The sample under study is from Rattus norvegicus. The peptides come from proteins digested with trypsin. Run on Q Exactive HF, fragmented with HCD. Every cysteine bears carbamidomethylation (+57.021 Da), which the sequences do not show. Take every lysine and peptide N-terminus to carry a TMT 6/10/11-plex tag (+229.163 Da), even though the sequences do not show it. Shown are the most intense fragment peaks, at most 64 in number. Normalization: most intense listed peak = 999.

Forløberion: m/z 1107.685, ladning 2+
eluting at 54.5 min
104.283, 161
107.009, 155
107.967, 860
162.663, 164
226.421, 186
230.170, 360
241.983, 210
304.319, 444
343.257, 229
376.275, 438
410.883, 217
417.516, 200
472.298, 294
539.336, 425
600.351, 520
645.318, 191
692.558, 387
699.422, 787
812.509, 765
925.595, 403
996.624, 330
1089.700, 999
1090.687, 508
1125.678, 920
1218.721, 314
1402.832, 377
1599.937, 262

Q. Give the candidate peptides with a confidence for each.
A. IEQVILAEPGAVLLYK
Estimated probability: 99%

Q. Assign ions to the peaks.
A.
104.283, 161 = ?
107.009, 155 = ?
107.967, 860 = ?
162.663, 164 = ?
226.421, 186 = ?
230.170, 360 = intact tag
241.983, 210 = ?
304.319, 444 = ?
343.257, 229 = b1
376.275, 438 = y1
410.883, 217 = ?
417.516, 200 = ?
472.298, 294 = b2
539.336, 425 = y2
600.351, 520 = b3
645.318, 191 = ?
692.558, 387 = ?
699.422, 787 = b4
812.509, 765 = b5
925.595, 403 = b6
996.624, 330 = b7
1089.700, 999 = y8
1090.687, 508 = ?
1125.678, 920 = b8
1218.721, 314 = y9
1402.832, 377 = y11
1599.937, 262 = ?

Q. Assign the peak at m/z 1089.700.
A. The signal at m/z 1089.700 is annotated y8: the last 8 residues (PGAVLLYK), charge 1+.